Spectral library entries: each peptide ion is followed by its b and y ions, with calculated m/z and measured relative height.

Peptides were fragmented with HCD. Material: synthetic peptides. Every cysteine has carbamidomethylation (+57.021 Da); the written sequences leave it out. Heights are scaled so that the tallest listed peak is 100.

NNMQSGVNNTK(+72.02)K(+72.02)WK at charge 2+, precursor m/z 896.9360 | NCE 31
mass:147.113; height:22.4; ion:y1
mass:229.093; height:100.0; ion:b2
mass:333.192; height:37.5; ion:y2
mass:360.134; height:34.3; ion:b3
mass:488.192; height:2.5; ion:b4
mass:533.308; height:13.4; ion:y3
mass:575.224; height:1.4; ion:b5
mass:731.314; height:10.3; ion:b7
mass:733.424; height:10.4; ion:y4
mass:834.472; height:12.6; ion:y5
mass:845.357; height:0.6; ion:b8
mass:948.515; height:5.3; ion:y6
mass:1060.448; height:16.1; ion:b10
mass:1161.626; height:5.3; ion:y8
mass:1218.648; height:18.4; ion:y9
mass:1260.564; height:1.0; ion:b11
mass:1305.680; height:31.4; ion:y10
mass:1433.738; height:12.1; ion:y11
mass:1564.779; height:0.8; ion:y12

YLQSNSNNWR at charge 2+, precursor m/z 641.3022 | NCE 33
mass:175.119; height:13.5; ion:y1
mass:277.155; height:15.4; ion:b2
mass:361.198; height:10.4; ion:y2
mass:405.213; height:5.2; ion:b3
mass:475.241; height:9.2; ion:y3
mass:492.245; height:0.9; ion:b4
mass:503.228; height:1.4; ion:y8^2+
mass:589.284; height:10.7; ion:y4
mass:676.316; height:20.6; ion:y5
mass:790.359; height:29.9; ion:y6
mass:877.391; height:100.0; ion:y7
mass:1005.450; height:79.4; ion:y8
mass:1118.534; height:7.0; ion:y9

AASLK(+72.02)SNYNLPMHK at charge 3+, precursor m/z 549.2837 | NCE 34
mass:143.081; height:35.6; ion:b2
mass:147.113; height:9.4; ion:y1
mass:230.114; height:13.5; ion:b3
mass:256.636; height:6.8; ion:y4^2+
mass:272.160; height:3.2; ion:b5^2+
mass:284.172; height:30.0; ion:y2
mass:415.212; height:8.9; ion:y3
mass:451.731; height:2.4; ion:y7^2+
mass:512.265; height:100.0; ion:y4
mass:552.269; height:3.7; ion:y9^2+
mass:625.349; height:18.9; ion:y5
mass:652.327; height:14.7; ion:y10^2+
mass:708.869; height:2.5; ion:y11^2+
mass:739.392; height:19.2; ion:y6
mass:744.389; height:3.4; ion:b7
mass:902.455; height:15.6; ion:y7
mass:1016.498; height:11.6; ion:y8
mass:1103.530; height:27.2; ion:y9
mass:1303.646; height:7.9; ion:y10

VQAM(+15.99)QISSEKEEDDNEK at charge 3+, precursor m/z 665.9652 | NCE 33
mass:147.113; height:21.0; ion:y1
mass:228.134; height:76.6; ion:b2
mass:276.155; height:10.7; ion:y2
mass:299.171; height:14.1; ion:b3
mass:390.198; height:26.0; ion:y3
mass:446.207; height:4.8; ion:b4
mass:503.720; height:10.8; ion:y8^2+
mass:505.225; height:28.2; ion:y4
mass:568.241; height:1.9; ion:y9^2+
mass:574.265; height:2.4; ion:b5
mass:611.757; height:9.8; ion:y10^2+
mass:620.252; height:18.9; ion:y5
mass:655.273; height:42.1; ion:y11^2+
mass:711.815; height:27.9; ion:y12^2+
mass:749.295; height:21.5; ion:y6
mass:775.844; height:25.3; ion:y13^2+
mass:849.362; height:24.0; ion:y14^2+
mass:878.337; height:40.9; ion:y7
mass:884.881; height:100.0; ion:y15^2+
mass:948.910; height:9.4; ion:y16^2+
mass:1006.432; height:26.7; ion:y8
mass:1135.475; height:14.4; ion:y9
mass:1222.507; height:26.0; ion:y10
mass:1309.539; height:77.8; ion:y11
mass:1422.623; height:20.0; ion:y12
mass:1550.682; height:9.2; ion:y13

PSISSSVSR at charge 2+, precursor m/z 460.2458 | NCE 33
mass:175.119; height:10.7; ion:y1
mass:185.092; height:0.3; ion:b2
mass:262.151; height:4.7; ion:y2
mass:361.219; height:4.9; ion:y3
mass:385.208; height:2.6; ion:b4
mass:448.251; height:16.5; ion:y4
mass:472.240; height:0.5; ion:b5
mass:535.283; height:100.0; ion:y5
mass:658.341; height:0.3; ion:b7

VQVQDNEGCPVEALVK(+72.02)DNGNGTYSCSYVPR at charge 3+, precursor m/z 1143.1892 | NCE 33
mass:175.119; height:33.1; ion:y1
mass:228.134; height:33.9; ion:b2
mass:272.172; height:100.0; ion:y2
mass:327.203; height:8.1; ion:b3
mass:371.240; height:18.7; ion:y3
mass:534.303; height:8.2; ion:y4
mass:621.336; height:14.9; ion:y5
mass:813.374; height:8.0; ion:b7
mass:870.395; height:7.7; ion:b8
mass:1189.531; height:9.8; ion:y10
mass:1360.595; height:7.0; ion:y12

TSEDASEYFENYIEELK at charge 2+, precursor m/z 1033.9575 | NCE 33
mass:147.113; height:44.9; ion:y1
mass:189.087; height:61.5; ion:b2
mass:260.197; height:47.7; ion:y2
mass:318.130; height:12.0; ion:b3
mass:389.239; height:25.3; ion:y3
mass:433.157; height:41.0; ion:b4
mass:504.194; height:15.0; ion:b5
mass:518.282; height:78.0; ion:y4
mass:631.366; height:53.4; ion:y5
mass:794.429; height:27.1; ion:y6
mass:908.472; height:41.1; ion:y7
mass:1037.515; height:63.2; ion:y8
mass:1184.583; height:99.4; ion:y9
mass:1347.647; height:100.0; ion:y10
mass:1476.689; height:42.5; ion:y11
mass:1563.721; height:72.2; ion:y12
mass:1634.758; height:32.4; ion:y13

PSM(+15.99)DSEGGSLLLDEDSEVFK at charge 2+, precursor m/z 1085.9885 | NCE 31
mass:147.113; height:40.3; ion:y1
mass:185.092; height:32.2; ion:b2
mass:294.181; height:74.7; ion:y2
mass:332.127; height:37.6; ion:b3
mass:393.250; height:21.8; ion:y3
mass:447.154; height:61.3; ion:b4
mass:522.292; height:10.4; ion:y4
mass:534.186; height:29.2; ion:b5
mass:609.324; height:49.9; ion:y5
mass:663.229; height:11.6; ion:b6
mass:720.250; height:12.8; ion:b7
mass:724.351; height:39.7; ion:y6
mass:726.367; height:3.7; ion:y13^2+
mass:777.272; height:6.4; ion:b8
mass:853.394; height:24.2; ion:y7
mass:864.304; height:5.1; ion:b9
mass:968.421; height:56.5; ion:y8
mass:1081.505; height:100.0; ion:y9
mass:1090.472; height:44.2; ion:b11
mass:1194.589; height:45.1; ion:y10
mass:1203.556; height:13.8; ion:b12
mass:1307.673; height:25.3; ion:y11
mass:1318.583; height:7.8; ion:b13
mass:1394.705; height:19.8; ion:y12
mass:1447.626; height:3.6; ion:b14
mass:1451.726; height:36.0; ion:y13
mass:1508.748; height:49.0; ion:y14
mass:1562.653; height:1.5; ion:b15
mass:1637.791; height:3.3; ion:y15
mass:1724.823; height:8.7; ion:y16
mass:1877.796; height:1.7; ion:b18

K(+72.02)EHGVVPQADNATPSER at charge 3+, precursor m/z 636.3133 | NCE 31
mass:175.119; height:49.8; ion:y1
mass:244.627; height:12.1; ion:y4^2+
mass:295.151; height:3.8; ion:y5^2+
mass:304.162; height:0.8; ion:y2
mass:312.161; height:5.1; ion:b5^2+
mass:330.166; height:5.1; ion:b2
mass:361.695; height:1.6; ion:b6^2+
mass:391.194; height:3.6; ion:y3
mass:410.222; height:14.9; ion:b7^2+
mass:445.204; height:8.9; ion:y8^2+
mass:467.225; height:4.4; ion:b3
mass:474.251; height:11.1; ion:b8^2+
mass:488.246; height:65.1; ion:y4
mass:509.769; height:7.4; ion:b9^2+
mass:524.246; height:3.4; ion:b4
mass:567.283; height:8.7; ion:b10^2+
mass:589.294; height:52.2; ion:y5
mass:593.278; height:20.9; ion:y11^2+
mass:623.315; height:23.4; ion:b5
mass:624.304; height:14.0; ion:b11^2+
mass:642.813; height:1.8; ion:y12^2+
mass:659.823; height:10.6; ion:b12^2+
mass:660.331; height:34.7; ion:y6
mass:722.383; height:100.0; ion:b6
mass:774.374; height:24.7; ion:y7
mass:789.387; height:1.3; ion:y15^2+
mass:819.436; height:7.2; ion:b7
mass:889.401; height:26.2; ion:y8
mass:947.495; height:8.1; ion:b8
mass:960.438; height:19.4; ion:y9
mass:1018.532; height:6.6; ion:b9
mass:1088.497; height:4.0; ion:y10
mass:1133.559; height:4.3; ion:b10
mass:1185.549; height:0.5; ion:y11
mass:1247.601; height:0.5; ion:b11
mass:1318.639; height:0.3; ion:b12
mass:1419.686; height:1.0; ion:b13

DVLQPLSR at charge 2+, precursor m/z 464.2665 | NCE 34
mass:175.119; height:14.9; ion:y1
mass:215.103; height:31.8; ion:b2
mass:236.648; height:3.7; ion:y4^2+
mass:262.151; height:5.6; ion:y2
mass:328.187; height:5.2; ion:b3
mass:375.235; height:3.3; ion:y3
mass:472.288; height:100.0; ion:y4
mass:600.346; height:22.8; ion:y5
mass:713.430; height:38.5; ion:y6

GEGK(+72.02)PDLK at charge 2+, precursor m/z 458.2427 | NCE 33
mass:147.113; height:18.1; ion:y1
mass:187.071; height:28.0; ion:b2
mass:244.093; height:3.7; ion:b3
mass:260.197; height:58.3; ion:y2
mass:336.700; height:0.9; ion:y5^2+
mass:365.211; height:0.7; ion:y6^2+
mass:444.209; height:2.7; ion:b4
mass:472.277; height:100.0; ion:y4
mass:541.262; height:1.1; ion:b5
mass:656.289; height:0.4; ion:b6
mass:672.393; height:5.9; ion:y5
mass:729.414; height:43.8; ion:y6